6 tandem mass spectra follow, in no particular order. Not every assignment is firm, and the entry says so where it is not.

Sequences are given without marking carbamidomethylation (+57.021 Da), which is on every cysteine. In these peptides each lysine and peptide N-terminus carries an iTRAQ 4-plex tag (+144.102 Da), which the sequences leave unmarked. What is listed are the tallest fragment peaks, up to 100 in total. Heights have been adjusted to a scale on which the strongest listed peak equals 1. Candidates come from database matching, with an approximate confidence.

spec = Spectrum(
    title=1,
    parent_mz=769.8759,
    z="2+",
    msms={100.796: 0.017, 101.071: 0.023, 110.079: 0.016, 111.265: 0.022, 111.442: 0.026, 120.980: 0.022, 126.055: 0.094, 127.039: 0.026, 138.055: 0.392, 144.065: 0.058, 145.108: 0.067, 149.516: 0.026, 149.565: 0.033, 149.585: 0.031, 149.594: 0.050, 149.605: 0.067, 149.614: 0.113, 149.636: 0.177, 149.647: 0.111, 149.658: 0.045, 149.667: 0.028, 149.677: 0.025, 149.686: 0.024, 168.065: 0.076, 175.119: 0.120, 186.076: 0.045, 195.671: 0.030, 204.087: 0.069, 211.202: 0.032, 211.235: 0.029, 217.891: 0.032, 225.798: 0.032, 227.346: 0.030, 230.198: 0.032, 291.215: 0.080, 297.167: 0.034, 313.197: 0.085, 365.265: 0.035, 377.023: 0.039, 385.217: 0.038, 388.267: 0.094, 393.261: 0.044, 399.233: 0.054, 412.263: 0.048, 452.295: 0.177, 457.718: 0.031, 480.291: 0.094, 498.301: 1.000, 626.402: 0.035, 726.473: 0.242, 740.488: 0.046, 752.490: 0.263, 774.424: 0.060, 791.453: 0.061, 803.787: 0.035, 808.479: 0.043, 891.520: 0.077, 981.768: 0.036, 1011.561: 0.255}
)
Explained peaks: no ion series assigned
Assignment: not identified
Neutral mass: 1537.737 Da

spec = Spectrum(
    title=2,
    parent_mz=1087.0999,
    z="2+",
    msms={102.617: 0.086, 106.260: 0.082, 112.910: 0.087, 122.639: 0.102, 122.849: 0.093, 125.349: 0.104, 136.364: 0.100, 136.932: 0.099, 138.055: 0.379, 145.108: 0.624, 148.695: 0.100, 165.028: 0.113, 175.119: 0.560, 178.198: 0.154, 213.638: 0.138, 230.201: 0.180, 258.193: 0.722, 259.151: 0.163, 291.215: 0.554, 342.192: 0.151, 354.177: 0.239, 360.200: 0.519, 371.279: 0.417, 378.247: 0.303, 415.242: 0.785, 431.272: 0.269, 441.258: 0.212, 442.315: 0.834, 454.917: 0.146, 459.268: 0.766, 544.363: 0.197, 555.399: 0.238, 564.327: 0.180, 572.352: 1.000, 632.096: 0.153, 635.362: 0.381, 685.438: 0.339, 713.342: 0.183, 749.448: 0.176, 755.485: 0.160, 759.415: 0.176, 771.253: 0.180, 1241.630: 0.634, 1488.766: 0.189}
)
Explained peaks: no ion series assigned
Assignment: not identified
Neutral mass: 2172.185 Da

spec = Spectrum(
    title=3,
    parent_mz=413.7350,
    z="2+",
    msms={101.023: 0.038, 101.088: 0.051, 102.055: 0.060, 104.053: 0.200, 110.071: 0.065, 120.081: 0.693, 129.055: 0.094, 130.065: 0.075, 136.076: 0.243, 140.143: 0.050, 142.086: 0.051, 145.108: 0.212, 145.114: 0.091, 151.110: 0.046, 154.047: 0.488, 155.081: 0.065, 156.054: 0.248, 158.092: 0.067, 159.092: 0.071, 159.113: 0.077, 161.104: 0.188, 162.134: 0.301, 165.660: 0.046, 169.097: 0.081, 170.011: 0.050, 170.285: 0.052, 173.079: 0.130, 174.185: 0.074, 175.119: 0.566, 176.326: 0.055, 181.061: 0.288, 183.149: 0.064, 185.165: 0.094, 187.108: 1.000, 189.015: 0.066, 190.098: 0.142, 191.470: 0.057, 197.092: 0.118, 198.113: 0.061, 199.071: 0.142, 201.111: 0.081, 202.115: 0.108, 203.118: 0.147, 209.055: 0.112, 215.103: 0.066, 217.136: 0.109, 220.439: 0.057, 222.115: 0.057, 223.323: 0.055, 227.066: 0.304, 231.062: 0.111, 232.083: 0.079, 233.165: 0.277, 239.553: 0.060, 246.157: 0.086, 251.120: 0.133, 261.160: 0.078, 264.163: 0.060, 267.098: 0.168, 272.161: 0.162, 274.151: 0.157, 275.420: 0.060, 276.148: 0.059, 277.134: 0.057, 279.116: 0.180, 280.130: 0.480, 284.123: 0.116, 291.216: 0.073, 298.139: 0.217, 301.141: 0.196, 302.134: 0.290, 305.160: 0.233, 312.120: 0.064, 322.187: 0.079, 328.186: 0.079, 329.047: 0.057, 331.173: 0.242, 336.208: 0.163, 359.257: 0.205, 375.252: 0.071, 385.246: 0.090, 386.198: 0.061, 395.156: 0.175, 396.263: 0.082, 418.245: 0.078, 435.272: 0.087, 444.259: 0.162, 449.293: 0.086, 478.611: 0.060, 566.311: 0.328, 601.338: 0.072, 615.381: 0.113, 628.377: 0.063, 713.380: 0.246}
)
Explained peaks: no ion series assigned
Assignment: not identified
Neutral mass: 825.455 Da

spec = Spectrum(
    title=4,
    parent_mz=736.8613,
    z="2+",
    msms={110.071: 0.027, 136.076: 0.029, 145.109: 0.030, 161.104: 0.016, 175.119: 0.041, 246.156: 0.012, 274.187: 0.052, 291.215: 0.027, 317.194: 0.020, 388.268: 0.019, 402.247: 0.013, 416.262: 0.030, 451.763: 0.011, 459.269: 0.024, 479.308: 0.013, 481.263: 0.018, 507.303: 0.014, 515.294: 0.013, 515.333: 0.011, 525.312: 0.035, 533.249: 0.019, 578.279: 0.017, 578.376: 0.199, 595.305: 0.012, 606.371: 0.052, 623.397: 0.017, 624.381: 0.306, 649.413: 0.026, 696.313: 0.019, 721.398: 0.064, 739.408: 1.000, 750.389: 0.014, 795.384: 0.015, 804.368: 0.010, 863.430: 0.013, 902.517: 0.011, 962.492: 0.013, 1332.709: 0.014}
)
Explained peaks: no ion series assigned
Assignment: unidentified
Neutral mass: 1471.708 Da

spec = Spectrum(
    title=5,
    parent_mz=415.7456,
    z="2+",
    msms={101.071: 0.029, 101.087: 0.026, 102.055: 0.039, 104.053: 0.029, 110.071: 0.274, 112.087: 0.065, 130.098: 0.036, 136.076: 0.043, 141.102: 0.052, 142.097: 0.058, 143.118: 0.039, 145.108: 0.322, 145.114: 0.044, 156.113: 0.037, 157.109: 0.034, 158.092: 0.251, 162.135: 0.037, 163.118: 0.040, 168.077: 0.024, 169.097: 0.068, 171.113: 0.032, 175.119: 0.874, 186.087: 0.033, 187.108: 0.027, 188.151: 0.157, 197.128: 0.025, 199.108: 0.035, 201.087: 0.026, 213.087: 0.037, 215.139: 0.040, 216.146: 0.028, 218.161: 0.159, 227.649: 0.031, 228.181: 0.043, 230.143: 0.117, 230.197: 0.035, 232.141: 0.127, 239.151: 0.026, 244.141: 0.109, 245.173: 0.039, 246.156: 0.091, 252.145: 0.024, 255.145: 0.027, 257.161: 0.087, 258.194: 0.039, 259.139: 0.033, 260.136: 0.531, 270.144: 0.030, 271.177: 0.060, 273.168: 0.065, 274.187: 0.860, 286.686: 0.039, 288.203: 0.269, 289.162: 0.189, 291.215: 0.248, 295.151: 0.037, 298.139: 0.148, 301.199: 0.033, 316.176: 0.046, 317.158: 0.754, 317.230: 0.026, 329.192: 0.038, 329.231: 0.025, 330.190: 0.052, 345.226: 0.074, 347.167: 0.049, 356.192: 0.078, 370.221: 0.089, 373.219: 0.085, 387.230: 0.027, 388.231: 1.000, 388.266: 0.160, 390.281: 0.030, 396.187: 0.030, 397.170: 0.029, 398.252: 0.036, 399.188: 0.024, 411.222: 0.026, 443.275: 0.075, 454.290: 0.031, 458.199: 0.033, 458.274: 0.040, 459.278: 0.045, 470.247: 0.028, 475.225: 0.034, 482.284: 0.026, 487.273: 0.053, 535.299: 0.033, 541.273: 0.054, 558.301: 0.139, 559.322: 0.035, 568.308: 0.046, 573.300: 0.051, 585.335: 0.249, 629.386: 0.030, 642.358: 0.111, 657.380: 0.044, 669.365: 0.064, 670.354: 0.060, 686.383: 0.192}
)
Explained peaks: no ion series assigned
Assignment: unassigned
Neutral mass: 829.477 Da

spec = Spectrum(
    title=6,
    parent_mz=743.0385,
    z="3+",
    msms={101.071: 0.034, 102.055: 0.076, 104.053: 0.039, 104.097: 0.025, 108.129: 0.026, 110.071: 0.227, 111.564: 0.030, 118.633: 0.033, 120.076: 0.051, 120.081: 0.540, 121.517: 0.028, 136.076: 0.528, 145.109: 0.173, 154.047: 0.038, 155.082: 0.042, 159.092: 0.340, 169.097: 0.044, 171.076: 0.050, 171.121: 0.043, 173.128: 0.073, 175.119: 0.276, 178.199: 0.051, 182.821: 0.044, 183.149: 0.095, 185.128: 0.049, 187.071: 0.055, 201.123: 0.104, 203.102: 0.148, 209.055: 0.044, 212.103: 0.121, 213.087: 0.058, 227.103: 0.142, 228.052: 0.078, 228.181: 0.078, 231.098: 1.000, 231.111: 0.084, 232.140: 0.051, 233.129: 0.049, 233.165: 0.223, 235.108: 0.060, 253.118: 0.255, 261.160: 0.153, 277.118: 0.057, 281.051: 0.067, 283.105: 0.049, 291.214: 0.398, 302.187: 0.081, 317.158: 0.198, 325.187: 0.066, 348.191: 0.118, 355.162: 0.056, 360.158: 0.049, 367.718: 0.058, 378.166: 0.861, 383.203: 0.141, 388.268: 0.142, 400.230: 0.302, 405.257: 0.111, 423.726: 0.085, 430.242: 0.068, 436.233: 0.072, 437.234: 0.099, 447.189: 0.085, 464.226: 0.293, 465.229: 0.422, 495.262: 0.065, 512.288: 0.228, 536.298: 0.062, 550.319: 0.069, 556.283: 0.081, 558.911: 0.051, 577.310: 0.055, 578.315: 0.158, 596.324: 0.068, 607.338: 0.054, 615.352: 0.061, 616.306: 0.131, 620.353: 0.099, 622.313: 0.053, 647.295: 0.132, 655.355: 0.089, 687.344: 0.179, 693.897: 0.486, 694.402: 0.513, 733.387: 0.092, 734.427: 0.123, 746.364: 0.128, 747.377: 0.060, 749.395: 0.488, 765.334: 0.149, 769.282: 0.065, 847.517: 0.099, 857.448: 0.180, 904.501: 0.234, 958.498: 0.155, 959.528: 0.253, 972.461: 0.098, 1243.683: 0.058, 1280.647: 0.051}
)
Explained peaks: no ion series assigned
Assignment: not identified
Neutral mass: 2226.094 Da

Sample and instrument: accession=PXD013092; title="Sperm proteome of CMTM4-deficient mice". The sample was sourced from Mus musculus. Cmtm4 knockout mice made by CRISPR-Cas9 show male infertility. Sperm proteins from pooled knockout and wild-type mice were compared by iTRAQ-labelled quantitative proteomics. Experimental condition: material: sperm; itraq mix: Cmtm4 knockout and wild type. Digestion enzyme: trypsin. The data come from Q Exactive.